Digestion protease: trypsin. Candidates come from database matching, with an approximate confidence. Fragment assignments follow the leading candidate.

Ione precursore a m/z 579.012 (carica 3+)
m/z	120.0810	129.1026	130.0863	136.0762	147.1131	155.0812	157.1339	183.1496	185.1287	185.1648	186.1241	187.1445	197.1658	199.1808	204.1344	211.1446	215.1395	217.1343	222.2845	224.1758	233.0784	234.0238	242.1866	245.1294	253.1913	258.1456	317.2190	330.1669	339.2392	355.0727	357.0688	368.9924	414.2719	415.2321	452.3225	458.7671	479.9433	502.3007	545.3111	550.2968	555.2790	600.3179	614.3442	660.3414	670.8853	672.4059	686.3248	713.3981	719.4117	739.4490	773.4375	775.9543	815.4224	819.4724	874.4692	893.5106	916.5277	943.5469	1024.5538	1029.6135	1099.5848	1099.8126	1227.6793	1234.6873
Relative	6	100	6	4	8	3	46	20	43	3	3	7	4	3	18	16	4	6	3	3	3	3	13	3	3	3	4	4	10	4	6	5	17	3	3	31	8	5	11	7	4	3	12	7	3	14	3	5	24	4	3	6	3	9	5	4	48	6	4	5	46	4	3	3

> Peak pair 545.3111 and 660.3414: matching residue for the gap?
Delta = 115.0303; match: aspartate (D) (residue mass 115.0269).

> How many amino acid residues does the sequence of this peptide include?
16 amino acid residues.

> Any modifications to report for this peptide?
Nope.

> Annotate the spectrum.
y1 (147.1131) | y2 (204.1344) | y3 (317.2190) | y4 (414.2719) | y5 (545.3111) | y6 (660.3414) | y8 (874.4692) | y10 (1099.5848) | y10^2 (550.2968) | y11 (1227.6793) | y11^2 (614.3442) | y12^2 (670.8853) | y13^2 (719.4117) | y13^3 (479.9433) | y14^2 (775.9543) | b2 (185.1287) | y1-H2O (129.1026) | y1-NH3 (130.0863) | y2-H2O (186.1241) | a2 (157.1339) | TID internal (330.1669) | PLK internal (339.2392) | LPLK internal (452.3225) | PQTID internal (555.2790)

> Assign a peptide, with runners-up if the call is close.
  ALLPLKPQTIDMPIGK (99%)